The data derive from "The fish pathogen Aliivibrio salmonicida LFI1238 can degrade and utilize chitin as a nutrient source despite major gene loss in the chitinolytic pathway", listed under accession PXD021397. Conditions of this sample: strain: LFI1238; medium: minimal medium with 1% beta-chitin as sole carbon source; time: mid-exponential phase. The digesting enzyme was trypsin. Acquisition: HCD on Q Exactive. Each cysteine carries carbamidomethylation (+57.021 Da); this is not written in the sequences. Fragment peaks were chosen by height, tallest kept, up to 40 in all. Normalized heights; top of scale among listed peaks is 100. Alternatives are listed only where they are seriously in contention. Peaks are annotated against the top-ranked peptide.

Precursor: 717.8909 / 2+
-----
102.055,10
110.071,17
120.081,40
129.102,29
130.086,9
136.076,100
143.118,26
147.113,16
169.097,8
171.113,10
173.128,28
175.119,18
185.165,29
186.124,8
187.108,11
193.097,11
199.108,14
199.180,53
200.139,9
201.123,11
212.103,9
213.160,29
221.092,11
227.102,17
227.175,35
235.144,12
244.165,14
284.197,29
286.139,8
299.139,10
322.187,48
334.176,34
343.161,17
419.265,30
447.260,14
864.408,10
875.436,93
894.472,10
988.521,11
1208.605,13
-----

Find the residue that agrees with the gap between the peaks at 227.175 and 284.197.
Subtraction gives 57.022, which matches the residue mass of glycine (G) (57.021).

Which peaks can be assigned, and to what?
120.081: imm. F, 136.076: imm. Y, 143.118: internal LG-CO, 171.113: internal LG, 175.119: y1, 193.097: internal GY-CO, 199.180: a2, 212.103: internal PN, 221.092: internal GY, 227.175: b2, 284.197: b3, 322.187: y2, 334.176: internal LGY, 343.161: internal QVD, 419.265: a4, 447.260: b4, 875.436: y7, 988.521: y8, 1208.605: y10

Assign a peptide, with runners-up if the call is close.
LLGYIPNQVDFR 99%